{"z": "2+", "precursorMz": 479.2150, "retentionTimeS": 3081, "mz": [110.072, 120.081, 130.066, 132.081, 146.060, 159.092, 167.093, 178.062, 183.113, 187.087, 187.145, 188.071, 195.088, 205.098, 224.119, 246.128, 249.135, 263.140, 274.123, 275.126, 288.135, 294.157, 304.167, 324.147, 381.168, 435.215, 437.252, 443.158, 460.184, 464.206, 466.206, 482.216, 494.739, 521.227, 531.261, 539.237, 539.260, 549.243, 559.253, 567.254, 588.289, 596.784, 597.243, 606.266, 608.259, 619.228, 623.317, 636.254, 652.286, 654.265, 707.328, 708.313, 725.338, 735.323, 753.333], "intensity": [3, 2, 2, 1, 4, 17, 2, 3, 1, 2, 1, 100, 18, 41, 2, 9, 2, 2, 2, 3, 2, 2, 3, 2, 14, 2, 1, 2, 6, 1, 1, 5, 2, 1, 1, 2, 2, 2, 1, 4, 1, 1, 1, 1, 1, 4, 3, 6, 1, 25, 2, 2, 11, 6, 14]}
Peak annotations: 205.098 y1+ +W | 304.167 y2+ +V | 195.088 b2+ +GH | 381.168 b3+ +W | 482.216 b4+ +T | 539.237 b5+ +G | 654.265 b6+ +D | 753.333 b7+ +V | 187.087 y1-H2O+ | 559.253 y5-H2O+ | 464.206 b4-H2O+ | 521.227 b5-H2O+ | 636.254 b6-H2O+ | 735.323 b7-H2O+ | 167.093 a2+ | 725.338 a7+ | 288.135 internal WT | 324.147 internal HW | 460.184 internal WTGD | 110.072 imm H | 159.092 imm W
First choice: GHWTGDVW
Assignment confidence: 0.99
Modified residues: none
Calculated monoisotopic mass: 956.4141 Da
Share of listed intensity explained: 52%
Protein: Lysosomal alpha-glucosidase (GAA, P10253)
Taxon: Homo sapiens

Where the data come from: Source organism: Homo sapiens. Experimental condition: method: Orbitrap Fusion Lumos, chymotrypsin digest, EThcD. Cleavage enzyme: chymotrypsin. Peptides were fragmented with HCD.